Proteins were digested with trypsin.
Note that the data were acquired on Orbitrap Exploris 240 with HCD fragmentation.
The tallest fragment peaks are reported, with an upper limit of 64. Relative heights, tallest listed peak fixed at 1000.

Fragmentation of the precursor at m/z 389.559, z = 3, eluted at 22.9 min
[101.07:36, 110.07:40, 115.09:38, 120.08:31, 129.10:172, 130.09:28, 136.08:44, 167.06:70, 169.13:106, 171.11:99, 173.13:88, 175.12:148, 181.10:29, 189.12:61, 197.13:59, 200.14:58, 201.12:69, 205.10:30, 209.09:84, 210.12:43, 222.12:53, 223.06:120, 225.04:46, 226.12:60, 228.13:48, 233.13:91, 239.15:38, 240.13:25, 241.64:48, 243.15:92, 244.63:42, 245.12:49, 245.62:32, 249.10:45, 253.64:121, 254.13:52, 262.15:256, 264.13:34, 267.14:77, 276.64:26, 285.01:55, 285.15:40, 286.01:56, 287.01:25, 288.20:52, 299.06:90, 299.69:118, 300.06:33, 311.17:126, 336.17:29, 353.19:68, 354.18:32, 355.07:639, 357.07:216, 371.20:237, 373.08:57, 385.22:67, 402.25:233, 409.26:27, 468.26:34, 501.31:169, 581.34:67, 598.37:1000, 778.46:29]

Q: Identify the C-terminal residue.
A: That is arginine (R).

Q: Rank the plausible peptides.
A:
- NKQPTPVNIR (99%)

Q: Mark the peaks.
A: imm. Q at 101.07 | y1 at 175.12 | b2-NH3 at 226.12 | b2 at 243.15 | b5-NH3^2+ at 276.64 | b5^2+ at 285.15 | y2 at 288.20 | y5^2+ at 299.69 | internal PVN at 311.17 | b3-H2O at 353.19 | b3-NH3 at 354.18 | b3 at 371.20 | y3-NH3 at 385.22 | y3 at 402.25 | b4 at 468.26 | y4 at 501.31 | y5-NH3 at 581.34 | y5 at 598.37 | y7-H2O at 778.46

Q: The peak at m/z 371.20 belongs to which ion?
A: What appears at m/z 371.20 is b3, namely the first 3 residues (NKQ), charge 1+.